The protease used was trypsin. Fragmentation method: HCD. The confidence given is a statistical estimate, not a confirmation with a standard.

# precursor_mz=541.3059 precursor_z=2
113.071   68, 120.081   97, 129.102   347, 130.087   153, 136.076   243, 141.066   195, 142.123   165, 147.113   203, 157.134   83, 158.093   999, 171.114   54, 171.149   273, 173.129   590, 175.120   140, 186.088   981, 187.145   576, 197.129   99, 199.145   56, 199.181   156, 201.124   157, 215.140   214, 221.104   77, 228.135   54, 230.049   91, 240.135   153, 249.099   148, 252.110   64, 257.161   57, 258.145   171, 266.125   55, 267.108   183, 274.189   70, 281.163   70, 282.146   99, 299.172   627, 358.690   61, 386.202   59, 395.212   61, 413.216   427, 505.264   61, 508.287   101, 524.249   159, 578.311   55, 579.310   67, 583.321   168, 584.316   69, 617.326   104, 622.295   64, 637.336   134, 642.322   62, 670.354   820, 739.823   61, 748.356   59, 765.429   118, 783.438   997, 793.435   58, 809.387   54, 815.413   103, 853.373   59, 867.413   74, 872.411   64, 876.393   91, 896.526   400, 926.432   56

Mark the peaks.
147.113: y1 +K, 413.216: y3 +HE, 583.321: y5 +GI, 670.354: y6 +S, 783.438: y7 +I, 896.526: y8 +I, 186.088: b2 +NA, 299.172: b3 +I, 129.102: y1-H2O, 130.087: y1-NH3, 258.145: y2-H2O, 508.287: y4-H2O, 765.429: y7-H2O, 281.163: b3-H2O, 282.146: b3-NH3, 158.093: a2, 171.114: internal GI, 173.129: internal IS-CO, 201.124: internal IS, 249.099: internal HE-H2O, 267.108: internal HE

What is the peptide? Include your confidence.
NAIISGIHEK, almost certain

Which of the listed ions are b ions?
b2 and b3.